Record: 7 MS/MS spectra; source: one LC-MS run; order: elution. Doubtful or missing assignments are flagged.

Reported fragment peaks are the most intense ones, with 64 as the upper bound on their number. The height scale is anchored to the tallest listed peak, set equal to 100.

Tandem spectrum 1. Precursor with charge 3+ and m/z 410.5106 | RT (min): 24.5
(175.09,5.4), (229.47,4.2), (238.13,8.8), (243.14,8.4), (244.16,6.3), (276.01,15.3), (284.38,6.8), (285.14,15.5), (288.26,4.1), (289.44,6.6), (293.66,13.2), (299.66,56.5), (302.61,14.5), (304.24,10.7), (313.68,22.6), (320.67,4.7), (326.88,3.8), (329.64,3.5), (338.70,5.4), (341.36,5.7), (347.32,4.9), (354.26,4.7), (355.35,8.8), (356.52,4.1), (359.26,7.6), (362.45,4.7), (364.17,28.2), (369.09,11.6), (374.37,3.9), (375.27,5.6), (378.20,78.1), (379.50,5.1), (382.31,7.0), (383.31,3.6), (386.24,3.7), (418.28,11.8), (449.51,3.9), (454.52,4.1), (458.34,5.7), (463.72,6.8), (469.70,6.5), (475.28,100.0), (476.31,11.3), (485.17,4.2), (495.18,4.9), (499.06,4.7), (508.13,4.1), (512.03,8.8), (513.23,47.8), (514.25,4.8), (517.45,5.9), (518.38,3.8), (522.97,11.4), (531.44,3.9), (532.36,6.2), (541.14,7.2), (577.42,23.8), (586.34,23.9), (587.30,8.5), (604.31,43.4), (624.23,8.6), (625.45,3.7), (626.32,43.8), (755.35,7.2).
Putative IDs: {"N(+0.98)HEMLEGNER": "98%"}
Matched peaks:
(175.09,5.4) [y1], (229.47,4.2) [?], (238.13,8.8) [y4(2+)], (243.14,8.4) [?], (244.16,6.3) [?], (276.01,15.3) [?], (284.38,6.8) [?], (285.14,15.5) [?], (288.26,4.1) [?], (289.44,6.6) [?], (293.66,13.2) [y5-H2O(2+)], (299.66,56.5) [?], (302.61,14.5) [y5(2+)], (304.24,10.7) [y2], (313.68,22.6) [b5(2+)], (320.67,4.7) [?], (326.88,3.8) [?], (329.64,3.5) [?], (338.70,5.4) [?], (341.36,5.7) [?], (347.32,4.9) [?], (354.26,4.7) [a3], (355.35,8.8) [?], (356.52,4.1) [?], (359.26,7.6) [y6(2+)], (362.45,4.7) [?], (364.17,28.2) [b3-H2O], (369.09,11.6) [?], (374.37,3.9) [?], (375.27,5.6) [?], (378.20,78.1) [b6(2+)], (379.50,5.1) [?], (382.31,7.0) [b3], (383.31,3.6) [?], (386.24,3.7) [?], (418.28,11.8) [y3], (449.51,3.9) [?], (454.52,4.1) [?], (458.34,5.7) [?], (463.72,6.8) [b8(2+)], (469.70,6.5) [?], (475.28,100.0) [y4], (476.31,11.3) [y4 isotope], (485.17,4.2) [?], (495.18,4.9) [b4-H2O], (499.06,4.7) [?], (508.13,4.1) [?], (512.03,8.8) [?], (513.23,47.8) [b4], (514.25,4.8) [b4 isotope], (517.45,5.9) [?], (518.38,3.8) [?], (522.97,11.4) [?], (531.44,3.9) [?], (532.36,6.2) [?], (541.14,7.2) [?], (577.42,23.8) [?], (586.34,23.9) [y5-H2O], (587.30,8.5) [y5-H2O isotope], (604.31,43.4) [y5], (624.23,8.6) [?], (625.45,3.7) [?], (626.32,43.8) [b5], (755.35,7.2) [b6].

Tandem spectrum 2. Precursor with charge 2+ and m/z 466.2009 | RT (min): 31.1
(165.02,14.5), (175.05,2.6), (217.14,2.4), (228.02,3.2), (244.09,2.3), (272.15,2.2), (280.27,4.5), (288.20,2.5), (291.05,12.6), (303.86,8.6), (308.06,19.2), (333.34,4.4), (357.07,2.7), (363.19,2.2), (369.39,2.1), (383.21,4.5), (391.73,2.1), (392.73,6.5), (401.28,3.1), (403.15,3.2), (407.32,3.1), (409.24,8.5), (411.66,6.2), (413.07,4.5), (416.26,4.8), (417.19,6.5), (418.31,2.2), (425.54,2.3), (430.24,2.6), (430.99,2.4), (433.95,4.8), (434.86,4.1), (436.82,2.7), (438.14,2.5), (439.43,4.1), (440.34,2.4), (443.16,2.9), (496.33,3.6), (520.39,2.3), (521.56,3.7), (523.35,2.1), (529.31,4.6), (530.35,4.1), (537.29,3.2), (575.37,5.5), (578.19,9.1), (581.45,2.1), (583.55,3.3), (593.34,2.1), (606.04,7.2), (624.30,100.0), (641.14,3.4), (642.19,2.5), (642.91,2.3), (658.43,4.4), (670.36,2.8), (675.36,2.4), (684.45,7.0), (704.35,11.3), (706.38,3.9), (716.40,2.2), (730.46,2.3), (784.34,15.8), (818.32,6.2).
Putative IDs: {"FC(+57.02)SQFS(+27.99)K": "90%"}
Matched peaks:
(165.02,14.5) [?], (175.05,2.6) [?], (217.14,2.4) [?], (228.02,3.2) [?], (244.09,2.3) [y2-H2O], (272.15,2.2) [?], (280.27,4.5) [?], (288.20,2.5) [?], (291.05,12.6) [b2-NH3], (303.86,8.6) [y5-H2O(2+)], (308.06,19.2) [b2], (333.34,4.4) [?], (357.07,2.7) [?], (363.19,2.2) [?], (369.39,2.1) [?], (383.21,4.5) [?], (391.73,2.1) [?], (392.73,6.5) [?], (401.28,3.1) [?], (403.15,3.2) [?], (407.32,3.1) [?], (409.24,8.5) [y3], (411.66,6.2) [?], (413.07,4.5) [?], (416.26,4.8) [?], (417.19,6.5) [?], (418.31,2.2) [?], (425.54,2.3) [?], (430.24,2.6) [?], (430.99,2.4) [?], (433.95,4.8) [?], (434.86,4.1) [?], (436.82,2.7) [?], (438.14,2.5) [?], (439.43,4.1) [?], (440.34,2.4) [?], (443.16,2.9) [?], (496.33,3.6) [?], (520.39,2.3) [?], (521.56,3.7) [?], (523.35,2.1) [?], (529.31,4.6) [?], (530.35,4.1) [?], (537.29,3.2) [y4], (575.37,5.5) [?], (578.19,9.1) [?], (581.45,2.1) [?], (583.55,3.3) [?], (593.34,2.1) [?], (606.04,7.2) [?], (624.30,100.0) [y5], (641.14,3.4) [?], (642.19,2.5) [?], (642.91,2.3) [?], (658.43,4.4) [?], (670.36,2.8) [b5], (675.36,2.4) [?], (684.45,7.0) [?], (704.35,11.3) [?], (706.38,3.9) [?], (716.40,2.2) [?], (730.46,2.3) [?], (784.34,15.8) [y6], (818.32,6.2) [?].

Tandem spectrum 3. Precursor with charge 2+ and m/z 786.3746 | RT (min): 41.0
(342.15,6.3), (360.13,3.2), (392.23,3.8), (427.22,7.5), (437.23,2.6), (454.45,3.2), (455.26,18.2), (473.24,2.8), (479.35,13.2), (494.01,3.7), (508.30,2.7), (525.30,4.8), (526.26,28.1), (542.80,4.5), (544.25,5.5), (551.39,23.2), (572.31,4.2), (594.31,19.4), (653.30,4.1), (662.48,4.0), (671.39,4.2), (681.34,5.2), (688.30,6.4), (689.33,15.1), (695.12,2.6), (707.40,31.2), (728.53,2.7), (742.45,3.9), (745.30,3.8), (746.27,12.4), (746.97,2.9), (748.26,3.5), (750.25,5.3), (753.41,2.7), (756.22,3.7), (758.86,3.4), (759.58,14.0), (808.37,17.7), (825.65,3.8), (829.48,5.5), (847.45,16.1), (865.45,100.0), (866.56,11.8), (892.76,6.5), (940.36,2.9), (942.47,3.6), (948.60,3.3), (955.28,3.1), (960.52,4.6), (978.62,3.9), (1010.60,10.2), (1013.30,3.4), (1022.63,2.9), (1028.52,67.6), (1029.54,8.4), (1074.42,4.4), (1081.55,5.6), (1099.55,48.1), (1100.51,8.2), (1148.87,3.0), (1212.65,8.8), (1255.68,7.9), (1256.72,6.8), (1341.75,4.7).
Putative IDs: {"Q(+0.98)TEIAYGTLDSGSTK": "95%"}
Matched peaks:
(342.15,6.3) [b3-H2O], (360.13,3.2) [b3], (392.23,3.8) [y4], (427.22,7.5) [?], (437.23,2.6) [?], (454.45,3.2) [?], (455.26,18.2) [b4-H2O], (473.24,2.8) [b4], (479.35,13.2) [y5], (494.01,3.7) [?], (508.30,2.7) [?], (525.30,4.8) [?], (526.26,28.1) [b5-H2O], (542.80,4.5) [?], (544.25,5.5) [b5], (551.39,23.2) [?], (572.31,4.2) [?], (594.31,19.4) [y6], (653.30,4.1) [?], (662.48,4.0) [?], (671.39,4.2) [y13(2+)], (681.34,5.2) [?], (688.30,6.4) [?], (689.33,15.1) [b6-H2O], (695.12,2.6) [?], (707.40,31.2) [y7 or b6], (728.53,2.7) [?], (742.45,3.9) [?], (745.30,3.8) [?], (746.27,12.4) [b7-H2O], (746.97,2.9) [?], (748.26,3.5) [?], (750.25,5.3) [?], (753.41,2.7) [?], (756.22,3.7) [?], (758.86,3.4) [?], (759.58,14.0) [?], (808.37,17.7) [y8], (825.65,3.8) [?], (829.48,5.5) [?], (847.45,16.1) [b8-H2O or y9-H2O], (865.45,100.0) [y9], (866.56,11.8) [y9 isotope], (892.76,6.5) [?], (940.36,2.9) [?], (942.47,3.6) [?], (948.60,3.3) [?], (955.28,3.1) [?], (960.52,4.6) [b9-H2O], (978.62,3.9) [b9], (1010.60,10.2) [y10-H2O], (1013.30,3.4) [?], (1022.63,2.9) [?], (1028.52,67.6) [y10], (1029.54,8.4) [y10 isotope], (1074.42,4.4) [?], (1081.55,5.6) [y11-H2O], (1099.55,48.1) [y11], (1100.51,8.2) [y11 isotope], (1148.87,3.0) [?], (1212.65,8.8) [y12], (1255.68,7.9) [?], (1256.72,6.8) [?], (1341.75,4.7) [y13].

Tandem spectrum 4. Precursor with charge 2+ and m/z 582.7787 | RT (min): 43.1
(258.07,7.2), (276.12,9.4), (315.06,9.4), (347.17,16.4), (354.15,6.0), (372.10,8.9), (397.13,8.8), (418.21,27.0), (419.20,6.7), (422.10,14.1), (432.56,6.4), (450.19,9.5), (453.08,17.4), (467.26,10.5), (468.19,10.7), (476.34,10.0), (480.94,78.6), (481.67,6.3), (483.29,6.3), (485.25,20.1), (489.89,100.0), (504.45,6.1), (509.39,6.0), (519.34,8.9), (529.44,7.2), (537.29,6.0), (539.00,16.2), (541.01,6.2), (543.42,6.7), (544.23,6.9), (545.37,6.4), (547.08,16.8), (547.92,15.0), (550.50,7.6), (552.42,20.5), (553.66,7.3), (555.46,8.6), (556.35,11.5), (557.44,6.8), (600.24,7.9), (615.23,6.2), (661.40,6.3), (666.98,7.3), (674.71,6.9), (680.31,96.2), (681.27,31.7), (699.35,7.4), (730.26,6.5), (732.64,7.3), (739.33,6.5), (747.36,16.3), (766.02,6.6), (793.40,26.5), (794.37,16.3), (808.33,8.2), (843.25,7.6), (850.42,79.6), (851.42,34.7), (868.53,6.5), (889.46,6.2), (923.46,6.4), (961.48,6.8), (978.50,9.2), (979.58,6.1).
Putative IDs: {"ADQGLDFAAT(+27.99)K": "90%"}
Matched peaks:
(258.07,7.2) [y2-H2O], (276.12,9.4) [y2], (315.06,9.4) [b3], (347.17,16.4) [y3], (354.15,6.0) [b4-H2O], (372.10,8.9) [b4], (397.13,8.8) [y7(2+)], (418.21,27.0) [y4], (419.20,6.7) [y4 isotope], (422.10,14.1) [?], (432.56,6.4) [?], (450.19,9.5) [?], (453.08,17.4) [?], (467.26,10.5) [b5-H2O], (468.19,10.7) [b5-NH3], (476.34,10.0) [?], (480.94,78.6) [y9-H2O(2+)], (481.67,6.3) [?], (483.29,6.3) [?], (485.25,20.1) [b5], (489.89,100.0) [y9(2+)], (504.45,6.1) [?], (509.39,6.0) [?], (519.34,8.9) [?], (529.44,7.2) [?], (537.29,6.0) [?], (539.00,16.2) [?], (541.01,6.2) [?], (543.42,6.7) [?], (544.23,6.9) [?], (545.37,6.4) [?], (547.08,16.8) [?], (547.92,15.0) [?], (550.50,7.6) [?], (552.42,20.5) [?], (553.66,7.3) [?], (555.46,8.6) [?], (556.35,11.5) [?], (557.44,6.8) [?], (600.24,7.9) [b6], (615.23,6.2) [?], (661.40,6.3) [?], (666.98,7.3) [?], (674.71,6.9) [?], (680.31,96.2) [y6], (681.27,31.7) [y6 isotope], (699.35,7.4) [?], (730.26,6.5) [b7-NH3], (732.64,7.3) [?], (739.33,6.5) [?], (747.36,16.3) [b7], (766.02,6.6) [?], (793.40,26.5) [y7], (794.37,16.3) [y7 isotope], (808.33,8.2) [?], (843.25,7.6) [?], (850.42,79.6) [y8], (851.42,34.7) [y8 isotope], (868.53,6.5) [?], (889.46,6.2) [b9], (923.46,6.4) [?], (961.48,6.8) [y9-NH3], (978.50,9.2) [y9], (979.58,6.1) [y9 isotope].

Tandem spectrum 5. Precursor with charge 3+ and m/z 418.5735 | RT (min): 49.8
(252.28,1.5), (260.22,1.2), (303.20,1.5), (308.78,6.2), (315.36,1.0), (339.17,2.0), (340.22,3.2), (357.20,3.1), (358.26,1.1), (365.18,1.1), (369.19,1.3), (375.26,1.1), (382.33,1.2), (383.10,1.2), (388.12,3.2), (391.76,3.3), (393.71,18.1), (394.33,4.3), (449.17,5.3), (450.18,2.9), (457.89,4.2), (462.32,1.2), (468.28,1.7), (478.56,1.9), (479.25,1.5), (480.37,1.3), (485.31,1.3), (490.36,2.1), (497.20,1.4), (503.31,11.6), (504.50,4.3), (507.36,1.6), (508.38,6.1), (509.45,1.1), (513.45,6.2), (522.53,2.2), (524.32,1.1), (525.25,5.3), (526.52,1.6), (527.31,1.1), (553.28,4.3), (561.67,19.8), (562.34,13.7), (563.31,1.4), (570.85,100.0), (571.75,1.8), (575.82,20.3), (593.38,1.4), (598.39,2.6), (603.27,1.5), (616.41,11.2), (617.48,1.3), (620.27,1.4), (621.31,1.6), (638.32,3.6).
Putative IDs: no peptide assigned

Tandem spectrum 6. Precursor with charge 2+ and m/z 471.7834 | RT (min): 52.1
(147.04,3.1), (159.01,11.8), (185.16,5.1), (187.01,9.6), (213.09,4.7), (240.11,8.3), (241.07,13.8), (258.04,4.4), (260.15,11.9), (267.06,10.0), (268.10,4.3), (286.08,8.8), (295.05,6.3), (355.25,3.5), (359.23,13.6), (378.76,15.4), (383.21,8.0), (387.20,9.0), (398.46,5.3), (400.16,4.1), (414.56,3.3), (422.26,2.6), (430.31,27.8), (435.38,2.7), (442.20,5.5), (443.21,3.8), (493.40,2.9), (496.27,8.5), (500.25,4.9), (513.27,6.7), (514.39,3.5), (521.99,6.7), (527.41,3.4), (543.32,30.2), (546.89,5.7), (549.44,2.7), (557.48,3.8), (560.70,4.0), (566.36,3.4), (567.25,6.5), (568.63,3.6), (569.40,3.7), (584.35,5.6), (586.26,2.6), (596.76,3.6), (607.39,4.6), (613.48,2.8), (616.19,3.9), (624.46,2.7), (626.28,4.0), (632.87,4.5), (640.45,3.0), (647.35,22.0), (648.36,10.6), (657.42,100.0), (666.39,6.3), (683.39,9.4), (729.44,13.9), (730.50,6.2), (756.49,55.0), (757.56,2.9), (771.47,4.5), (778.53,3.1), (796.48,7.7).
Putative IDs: {"N(+0.98)AVNLAVLK": "95%"}
Matched peaks:
(147.04,3.1) [y1], (159.01,11.8) [a2], (185.16,5.1) [?], (187.01,9.6) [b2], (213.09,4.7) [?], (240.11,8.3) [?], (241.07,13.8) [?], (258.04,4.4) [a3], (260.15,11.9) [y2], (267.06,10.0) [?], (268.10,4.3) [?], (286.08,8.8) [b3], (295.05,6.3) [?], (355.25,3.5) [?], (359.23,13.6) [y3], (378.76,15.4) [y7(2+)], (383.21,8.0) [b4-NH3], (387.20,9.0) [?], (398.46,5.3) [?], (400.16,4.1) [b4], (414.56,3.3) [?], (422.26,2.6) [?], (430.31,27.8) [y4], (435.38,2.7) [?], (442.20,5.5) [?], (443.21,3.8) [?], (493.40,2.9) [?], (496.27,8.5) [b5-NH3], (500.25,4.9) [?], (513.27,6.7) [b5], (514.39,3.5) [?], (521.99,6.7) [?], (527.41,3.4) [?], (543.32,30.2) [y5], (546.89,5.7) [?], (549.44,2.7) [?], (557.48,3.8) [?], (560.70,4.0) [?], (566.36,3.4) [b6-H2O], (567.25,6.5) [b6-NH3], (568.63,3.6) [?], (569.40,3.7) [?], (584.35,5.6) [b6], (586.26,2.6) [?], (596.76,3.6) [?], (607.39,4.6) [?], (613.48,2.8) [?], (616.19,3.9) [?], (624.46,2.7) [?], (626.28,4.0) [?], (632.87,4.5) [?], (640.45,3.0) [?], (647.35,22.0) [?], (648.36,10.6) [?], (657.42,100.0) [y6], (666.39,6.3) [b7-NH3], (683.39,9.4) [b7], (729.44,13.9) [?], (730.50,6.2) [?], (756.49,55.0) [y7], (757.56,2.9) [y7 isotope], (771.47,4.5) [?], (778.53,3.1) [b8-H2O], (796.48,7.7) [b8].

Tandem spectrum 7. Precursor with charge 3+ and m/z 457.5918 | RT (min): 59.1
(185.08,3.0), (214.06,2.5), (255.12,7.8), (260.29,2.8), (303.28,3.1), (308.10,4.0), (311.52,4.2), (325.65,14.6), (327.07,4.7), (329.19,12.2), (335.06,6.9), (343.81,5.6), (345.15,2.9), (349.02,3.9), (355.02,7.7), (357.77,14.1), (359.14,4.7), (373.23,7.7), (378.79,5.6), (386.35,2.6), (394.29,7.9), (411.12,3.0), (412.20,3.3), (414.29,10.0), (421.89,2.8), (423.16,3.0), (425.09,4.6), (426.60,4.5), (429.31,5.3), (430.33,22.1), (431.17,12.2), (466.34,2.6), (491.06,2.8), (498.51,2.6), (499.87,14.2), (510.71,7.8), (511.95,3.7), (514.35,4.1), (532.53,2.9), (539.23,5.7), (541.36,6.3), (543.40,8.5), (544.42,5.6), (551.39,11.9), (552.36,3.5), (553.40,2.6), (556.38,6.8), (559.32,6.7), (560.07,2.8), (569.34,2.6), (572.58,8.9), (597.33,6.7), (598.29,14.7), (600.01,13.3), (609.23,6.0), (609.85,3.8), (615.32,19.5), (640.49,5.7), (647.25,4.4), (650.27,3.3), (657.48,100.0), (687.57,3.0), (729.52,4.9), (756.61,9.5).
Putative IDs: {"GS(+27.99)SLGNAVNLAVLK": "40%", "(+27.99)-GSSLGNAVNLAVLK": "40%", "GSS(+27.99)LGNAVNLAVLK": "10%"}
The doubt is over which residue is modified.
Matched peaks (top candidate):
(185.08,3.0) [?], (214.06,2.5) [?], (255.12,7.8) [?], (260.29,2.8) [y2], (303.28,3.1) [?], (308.10,4.0) [?], (311.52,4.2) [?], (325.65,14.6) [?], (327.07,4.7) [?], (329.19,12.2) [y6(2+)], (335.06,6.9) [?], (343.81,5.6) [?], (345.15,2.9) [?], (349.02,3.9) [?], (355.02,7.7) [?], (357.77,14.1) [b8(2+)], (359.14,4.7) [?], (373.23,7.7) [b4], (378.79,5.6) [y7(2+)], (386.35,2.6) [?], (394.29,7.9) [?], (411.12,3.0) [?], (412.20,3.3) [?], (414.29,10.0) [y8(2+)], (421.89,2.8) [?], (423.16,3.0) [?], (425.09,4.6) [?], (426.60,4.5) [?], (429.31,5.3) [?], (430.33,22.1) [y4], (431.17,12.2) [?], (466.34,2.6) [?], (491.06,2.8) [?], (498.51,2.6) [?], (499.87,14.2) [y10(2+)], (510.71,7.8) [?], (511.95,3.7) [?], (514.35,4.1) [?], (532.53,2.9) [?], (539.23,5.7) [?], (541.36,6.3) [?], (543.40,8.5) [y5], (544.42,5.6) [?], (551.39,11.9) [?], (552.36,3.5) [?], (553.40,2.6) [?], (556.38,6.8) [?], (559.32,6.7) [?], (560.07,2.8) [?], (569.34,2.6) [?], (572.58,8.9) [?], (597.33,6.7) [?], (598.29,14.7) [b7-NH3], (600.01,13.3) [y12(2+)], (609.23,6.0) [?], (609.85,3.8) [?], (615.32,19.5) [b7], (640.49,5.7) [y6-NH3], (647.25,4.4) [?], (650.27,3.3) [?], (657.48,100.0) [y6], (687.57,3.0) [?], (729.52,4.9) [?], (756.61,9.5) [y7].

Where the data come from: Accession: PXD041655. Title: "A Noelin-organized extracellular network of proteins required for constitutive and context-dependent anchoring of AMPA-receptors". Species listed for the study: Mus musculus and Rattus norvegicus. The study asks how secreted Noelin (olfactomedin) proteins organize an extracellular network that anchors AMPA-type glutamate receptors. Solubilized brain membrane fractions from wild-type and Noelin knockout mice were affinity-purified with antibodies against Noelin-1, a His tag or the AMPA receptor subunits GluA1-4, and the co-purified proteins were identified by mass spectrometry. The sample: method: Orbitrap Elite, nanoLC-MS/MS, CID top-10, positive; genotype: Noelin-1/2/3 triple knockout; treatment: affinity purification with anti-GluA1-4 antibody mix. Peptides were produced with trypsin as the protease. Which fragmentation method? CID. The fragment scans are low resolution (about ±0.5 m/z).